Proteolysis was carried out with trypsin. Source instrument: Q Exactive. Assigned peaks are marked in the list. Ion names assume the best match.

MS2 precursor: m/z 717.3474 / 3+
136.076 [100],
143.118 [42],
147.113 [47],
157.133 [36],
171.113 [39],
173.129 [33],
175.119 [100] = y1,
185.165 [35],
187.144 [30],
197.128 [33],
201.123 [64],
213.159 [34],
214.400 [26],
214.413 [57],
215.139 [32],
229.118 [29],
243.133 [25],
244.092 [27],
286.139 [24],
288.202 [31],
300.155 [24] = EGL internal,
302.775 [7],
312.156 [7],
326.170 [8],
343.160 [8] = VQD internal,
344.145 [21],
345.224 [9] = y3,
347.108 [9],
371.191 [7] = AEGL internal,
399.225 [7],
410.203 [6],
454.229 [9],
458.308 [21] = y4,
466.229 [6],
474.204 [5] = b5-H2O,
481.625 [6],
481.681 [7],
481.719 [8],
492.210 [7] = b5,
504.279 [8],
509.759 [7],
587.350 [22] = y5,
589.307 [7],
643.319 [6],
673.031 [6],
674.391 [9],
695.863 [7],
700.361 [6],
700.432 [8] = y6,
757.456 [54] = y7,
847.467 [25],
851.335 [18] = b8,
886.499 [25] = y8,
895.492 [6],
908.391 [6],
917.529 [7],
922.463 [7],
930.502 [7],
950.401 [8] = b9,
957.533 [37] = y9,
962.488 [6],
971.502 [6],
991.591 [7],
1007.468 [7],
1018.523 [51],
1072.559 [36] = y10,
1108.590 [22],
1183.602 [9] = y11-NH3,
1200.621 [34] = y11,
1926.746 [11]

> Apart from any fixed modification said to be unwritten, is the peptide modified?
Yes. On the peptide: oxidation on M1 and carbamidomethylation on C6.

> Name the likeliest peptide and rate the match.
M(ox)GSTVC(cam)QAVQDAEGLELVAR (0.99)

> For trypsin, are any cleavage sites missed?
No.

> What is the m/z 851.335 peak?
That's b8 at m/z 851.335, in other words the first 8 residues (MGSTVCQA), charge 1+.